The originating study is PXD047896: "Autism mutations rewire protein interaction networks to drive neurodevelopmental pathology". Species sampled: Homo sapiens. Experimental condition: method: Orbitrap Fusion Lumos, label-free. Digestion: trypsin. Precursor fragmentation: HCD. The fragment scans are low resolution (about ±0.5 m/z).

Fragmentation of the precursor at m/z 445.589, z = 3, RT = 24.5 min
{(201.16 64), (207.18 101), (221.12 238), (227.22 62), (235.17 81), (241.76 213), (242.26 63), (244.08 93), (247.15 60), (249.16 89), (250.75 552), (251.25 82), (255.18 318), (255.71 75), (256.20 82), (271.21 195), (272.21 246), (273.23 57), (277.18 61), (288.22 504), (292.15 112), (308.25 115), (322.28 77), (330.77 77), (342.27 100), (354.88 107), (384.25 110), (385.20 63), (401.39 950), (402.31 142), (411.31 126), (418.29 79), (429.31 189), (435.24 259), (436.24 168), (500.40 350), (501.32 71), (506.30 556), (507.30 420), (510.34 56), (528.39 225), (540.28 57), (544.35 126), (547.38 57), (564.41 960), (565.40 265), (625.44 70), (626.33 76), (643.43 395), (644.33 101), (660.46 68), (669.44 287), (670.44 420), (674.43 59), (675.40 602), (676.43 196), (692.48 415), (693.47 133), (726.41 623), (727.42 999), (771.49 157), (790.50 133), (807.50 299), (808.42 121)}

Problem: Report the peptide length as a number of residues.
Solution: Its length is 11 residues.

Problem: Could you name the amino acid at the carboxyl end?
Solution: R (arginine).

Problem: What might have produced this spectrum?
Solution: RKGSVDQYLLR (0.99)

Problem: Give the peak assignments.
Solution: [(288.22, "y_2"), (401.39, "y_3"), (201.16, "y_3²⁺"), (564.41, "y_4"), (692.48, "y_5"), (807.50, "y_6"), (342.27, "b_3"), (429.31, "b_4"), (528.39, "b_5"), (643.43, "b_6"), (322.28, "b_6²⁺"), (771.49, "b_7"), (271.21, "y_2-NH3"), (547.38, "y_4-NH3"), (790.50, "y_6-NH3"), (411.31, "b_4-H2O"), (510.34, "b_5-H2O"), (255.71, "b_5-H2O²⁺"), (625.44, "b_6-H2O"), (402.31, "y_3+i"), (565.40, "y_4+i"), (644.33, "b_6+i"), (693.47, "y_5+i"), (808.42, "y_6+i")]